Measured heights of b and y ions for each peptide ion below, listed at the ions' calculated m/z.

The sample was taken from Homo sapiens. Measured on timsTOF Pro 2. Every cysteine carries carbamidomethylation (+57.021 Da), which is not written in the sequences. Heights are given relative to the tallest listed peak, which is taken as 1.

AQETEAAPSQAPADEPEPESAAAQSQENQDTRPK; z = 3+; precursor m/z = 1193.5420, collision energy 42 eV
501.31 (0.65)[y4] 559.24 (0.72)[b5] 701.31 (1.00)[b7] 1084.49 (0.87)[b11] 1106.51 (0.80)[y20 2+] 1248.07 (0.62)[y23 2+]
1439.66 (0.89)[y27 2+]

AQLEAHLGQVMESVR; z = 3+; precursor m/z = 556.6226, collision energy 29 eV
311.15 (0.89)[y5 2+] 490.26 (0.60)[y4] 524.28 (0.74)[b10 2+] 578.30 (0.57)[y10 2+] 613.82 (0.33)[y11 2+] 621.30 (0.55)[y5]
678.34 (0.90)[y12 2+] 720.37 (0.46)[y6] 734.88 (1.00)[y13 2+] 763.41 (0.05)[b7] 848.43 (0.37)[y7] 905.45 (0.41)[y8]
948.49 (0.32)[b9] 1018.53 (0.35)[y9] 1155.59 (0.09)[y10] 1226.63 (0.29)[y11]

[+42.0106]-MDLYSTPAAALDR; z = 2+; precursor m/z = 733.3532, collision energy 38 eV
402.17 (0.90)[b3] 652.26 (0.54)[b5] 713.39 (1.00)[y7] 814.44 (0.75)[y8] 901.47 (0.46)[y9] 1064.54 (0.42)[y10]

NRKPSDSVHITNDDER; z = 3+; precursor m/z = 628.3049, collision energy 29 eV
442.73 (0.65)[b8 2+] 567.80 (0.49)[b10 2+] 593.28 (1.00)[y10 2+] 648.26 (0.25)[y5] 749.31 (0.46)[y6] 854.90 (0.76)[b15 2+]
862.39 (0.34)[y7] 884.46 (0.58)[b8]

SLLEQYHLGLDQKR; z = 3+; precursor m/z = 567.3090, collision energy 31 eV
546.30 (0.86)[y4] 565.31 (0.65)[y9 2+] 629.34 (0.80)[y10 2+] 693.86 (1.00)[y11 2+] 716.40 (0.51)[y6] 750.40 (0.81)[y12 2+]
829.49 (0.66)[y7]

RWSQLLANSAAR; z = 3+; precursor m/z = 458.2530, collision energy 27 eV
246.16 (0.35)[y2] 279.64 (0.64)[b4 2+] 404.23 (0.44)[y4] 430.22 (0.33)[b3] 518.27 (0.39)[y5] 558.28 (1.00)[b4]
589.31 (0.73)[y6] 671.36 (0.28)[b5] 702.39 (0.55)[y7] 784.45 (0.10)[b6] 855.48 (0.10)[b7]

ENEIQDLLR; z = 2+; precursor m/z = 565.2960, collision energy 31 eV
373.14 (0.52)[b3] 486.22 (0.62)[b4] 516.31 (0.69)[y4] 614.28 (0.58)[b5] 644.37 (1.00)[y5] 757.46 (0.56)[y6]
886.50 (0.61)[y7]

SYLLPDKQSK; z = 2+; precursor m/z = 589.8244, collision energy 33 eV
251.10 (0.69)[b2] 364.19 (0.72)[b3] 702.38 (1.00)[y6] 815.46 (0.19)[y7] 928.55 (0.69)[y8]

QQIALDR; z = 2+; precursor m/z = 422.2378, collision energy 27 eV
257.12 (0.38)[b2] 290.15 (0.41)[y2] 403.23 (0.44)[y3] 474.27 (0.82)[y4] 587.35 (1.00)[y5] 715.41 (0.53)[y6]

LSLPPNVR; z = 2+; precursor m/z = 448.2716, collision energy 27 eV
201.12 (0.25)[b2] 388.23 (0.34)[y3] 485.28 (0.29)[y4] 582.34 (1.00)[y5] 695.42 (0.29)[y6] 782.45 (0.25)[y7]